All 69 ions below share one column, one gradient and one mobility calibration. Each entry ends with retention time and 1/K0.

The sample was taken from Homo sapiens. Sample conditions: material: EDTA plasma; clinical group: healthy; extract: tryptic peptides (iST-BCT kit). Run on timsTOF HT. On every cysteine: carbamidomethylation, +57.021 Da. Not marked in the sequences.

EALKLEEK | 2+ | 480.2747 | 13.3 min | 0.840
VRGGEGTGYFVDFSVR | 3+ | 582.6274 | 26.3 min | 0.889
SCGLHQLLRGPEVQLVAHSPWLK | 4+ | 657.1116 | 28.7 min | 0.923
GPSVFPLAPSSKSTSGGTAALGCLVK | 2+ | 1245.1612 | 29.3 min | 1.263
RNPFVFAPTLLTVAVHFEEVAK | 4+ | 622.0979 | 33.0 min | 0.919
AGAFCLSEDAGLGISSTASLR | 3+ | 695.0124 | 30.0 min | 0.975
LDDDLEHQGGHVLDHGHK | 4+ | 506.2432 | 14.4 min | 0.782
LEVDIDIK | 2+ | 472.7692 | 25.6 min | 0.806
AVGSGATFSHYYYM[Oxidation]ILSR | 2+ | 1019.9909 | 28.1 min | 1.262
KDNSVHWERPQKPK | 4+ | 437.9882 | 10.3 min | 0.770
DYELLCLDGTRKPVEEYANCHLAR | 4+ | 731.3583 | 25.6 min | 0.968
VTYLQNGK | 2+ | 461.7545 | 12.8 min | 0.775
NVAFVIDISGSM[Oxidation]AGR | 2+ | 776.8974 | 29.2 min | 1.005
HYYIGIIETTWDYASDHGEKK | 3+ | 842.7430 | 28.2 min | 1.047
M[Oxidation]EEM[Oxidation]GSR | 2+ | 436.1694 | 2.8 min | 0.743
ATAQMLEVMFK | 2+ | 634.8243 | 30.6 min | 0.917
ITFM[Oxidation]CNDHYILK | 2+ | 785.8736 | 22.6 min | 1.043
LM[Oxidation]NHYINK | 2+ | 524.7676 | 10.6 min | 0.830
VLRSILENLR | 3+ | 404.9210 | 24.9 min | 0.746
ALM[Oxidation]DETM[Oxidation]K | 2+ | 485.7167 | 8.8 min | 0.791
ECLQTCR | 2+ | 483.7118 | 9.6 min | 0.805
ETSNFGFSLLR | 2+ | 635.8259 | 30.6 min | 0.916
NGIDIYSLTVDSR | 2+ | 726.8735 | 28.8 min | 0.985
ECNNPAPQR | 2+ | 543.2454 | 7.9 min | 0.830
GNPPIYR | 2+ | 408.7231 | 13.4 min | 0.753
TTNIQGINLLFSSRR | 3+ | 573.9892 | 28.6 min | 0.844
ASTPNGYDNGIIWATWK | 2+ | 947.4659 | 30.8 min | 1.118
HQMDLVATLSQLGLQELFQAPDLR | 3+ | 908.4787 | 33.7 min | 0.985
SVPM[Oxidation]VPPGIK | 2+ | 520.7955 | 20.6 min | 0.810
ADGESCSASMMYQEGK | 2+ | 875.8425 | 16.3 min | 1.010
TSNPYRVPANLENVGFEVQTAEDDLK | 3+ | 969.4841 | 30.8 min | 1.043
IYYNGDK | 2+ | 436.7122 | 11.4 min | 0.760
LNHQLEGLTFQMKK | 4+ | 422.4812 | 21.6 min | 0.748
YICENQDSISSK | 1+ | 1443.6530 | 13.8 min | 1.005
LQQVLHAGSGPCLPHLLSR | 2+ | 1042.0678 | 25.6 min | 1.201
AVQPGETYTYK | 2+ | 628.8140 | 15.0 min | 0.896
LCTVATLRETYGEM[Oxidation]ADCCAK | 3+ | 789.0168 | 20.9 min | 0.910
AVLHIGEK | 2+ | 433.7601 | 14.6 min | 0.796
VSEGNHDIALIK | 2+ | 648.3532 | 18.4 min | 0.962
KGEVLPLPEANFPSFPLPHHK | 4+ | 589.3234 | 29.8 min | 0.855
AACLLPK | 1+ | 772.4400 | 17.6 min | 1.089
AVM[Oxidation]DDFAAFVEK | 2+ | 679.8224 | 27.3 min | 0.993
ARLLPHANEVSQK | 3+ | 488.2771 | 12.7 min | 0.850
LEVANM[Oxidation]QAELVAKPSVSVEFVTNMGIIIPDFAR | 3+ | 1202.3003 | 33.1 min | 1.181
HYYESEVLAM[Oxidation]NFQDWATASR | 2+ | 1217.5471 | 29.4 min | 1.240
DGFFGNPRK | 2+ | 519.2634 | 16.7 min | 0.842
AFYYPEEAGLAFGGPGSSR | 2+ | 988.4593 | 29.5 min | 1.147
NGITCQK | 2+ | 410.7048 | 7.8 min | 0.756
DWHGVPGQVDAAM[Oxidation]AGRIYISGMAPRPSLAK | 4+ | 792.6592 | 26.8 min | 1.032
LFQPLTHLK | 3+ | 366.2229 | 23.2 min | 0.701
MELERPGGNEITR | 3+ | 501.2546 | 17.1 min | 0.801
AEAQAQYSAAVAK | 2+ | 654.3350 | 13.7 min | 0.943
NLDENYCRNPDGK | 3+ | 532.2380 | 12.1 min | 0.783
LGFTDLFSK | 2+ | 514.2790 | 31.5 min | 0.845
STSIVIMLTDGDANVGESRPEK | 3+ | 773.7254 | 28.2 min | 0.971
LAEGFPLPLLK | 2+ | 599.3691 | 32.4 min | 0.901
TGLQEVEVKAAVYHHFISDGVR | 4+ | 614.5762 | 25.5 min | 0.907
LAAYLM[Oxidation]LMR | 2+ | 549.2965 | 28.2 min | 0.867
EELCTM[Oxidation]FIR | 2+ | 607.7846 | 23.6 min | 0.918
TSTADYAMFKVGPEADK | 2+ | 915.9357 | 23.6 min | 1.137
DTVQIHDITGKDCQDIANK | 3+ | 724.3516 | 18.5 min | 0.913
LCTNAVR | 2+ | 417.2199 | 11.0 min | 0.776
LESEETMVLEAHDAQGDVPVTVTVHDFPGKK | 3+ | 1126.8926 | 26.1 min | 1.127
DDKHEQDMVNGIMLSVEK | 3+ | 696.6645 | 26.7 min | 0.874
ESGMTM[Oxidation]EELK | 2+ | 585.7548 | 13.9 min | 0.886
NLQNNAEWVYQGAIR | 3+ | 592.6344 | 26.3 min | 0.877
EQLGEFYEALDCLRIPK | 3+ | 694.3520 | 31.8 min | 0.949
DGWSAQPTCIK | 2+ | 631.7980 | 19.8 min | 0.912
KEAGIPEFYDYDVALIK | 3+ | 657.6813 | 30.8 min | 0.912